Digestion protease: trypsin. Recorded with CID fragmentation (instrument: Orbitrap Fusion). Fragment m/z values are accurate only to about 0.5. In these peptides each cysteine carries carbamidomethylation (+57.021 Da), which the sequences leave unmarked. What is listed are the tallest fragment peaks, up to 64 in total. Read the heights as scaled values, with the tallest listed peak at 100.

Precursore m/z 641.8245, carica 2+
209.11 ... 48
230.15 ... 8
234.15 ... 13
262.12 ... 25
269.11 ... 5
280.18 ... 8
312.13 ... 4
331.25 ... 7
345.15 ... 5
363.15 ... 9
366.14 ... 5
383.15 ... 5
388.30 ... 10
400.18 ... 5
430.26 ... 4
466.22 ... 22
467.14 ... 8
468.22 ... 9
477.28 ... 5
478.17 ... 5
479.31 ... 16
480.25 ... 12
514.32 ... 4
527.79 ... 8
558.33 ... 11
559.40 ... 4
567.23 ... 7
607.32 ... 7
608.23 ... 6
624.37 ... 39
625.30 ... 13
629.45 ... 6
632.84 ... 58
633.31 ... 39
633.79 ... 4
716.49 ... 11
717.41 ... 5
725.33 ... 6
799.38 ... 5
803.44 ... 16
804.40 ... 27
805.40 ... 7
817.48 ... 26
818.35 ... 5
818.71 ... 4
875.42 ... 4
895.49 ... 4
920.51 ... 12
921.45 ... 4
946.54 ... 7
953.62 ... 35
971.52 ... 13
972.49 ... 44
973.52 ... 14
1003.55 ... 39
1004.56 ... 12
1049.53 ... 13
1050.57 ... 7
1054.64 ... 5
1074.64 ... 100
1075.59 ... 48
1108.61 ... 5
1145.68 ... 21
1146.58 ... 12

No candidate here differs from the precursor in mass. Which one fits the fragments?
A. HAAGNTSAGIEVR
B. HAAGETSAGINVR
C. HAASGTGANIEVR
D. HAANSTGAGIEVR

The peptide is HAAGETSAGINVR (B).

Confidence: 0.99
Labelled peaks:
* 1074.64 = y11
* 632.84 = precursor-H2O(2+)
* 1075.59 = y11 iso1
* 209.11 = b2
* 1003.55 = y10
* 817.48 = y8
* 262.12 = b3-H2O
* 466.22 = b5
* 1145.68 = y12
* 1146.58 = y12 iso1
* 1004.56 = y10 iso1
* 716.49 = y7
* 558.33 = y5
* 388.30 = y3
* 363.15 = b8(2+)
* 467.14 = b5 iso1
* 280.18 = b3
* 567.23 = b6
* 946.54 = y9
* 725.33 = b8
* 629.45 = y6
* 1108.61 = b12
* 818.35 = y8 iso1
* 717.41 = y7 iso1
* 799.38 = y8-H2O
* 895.49 = b10
* 559.40 = y5 iso1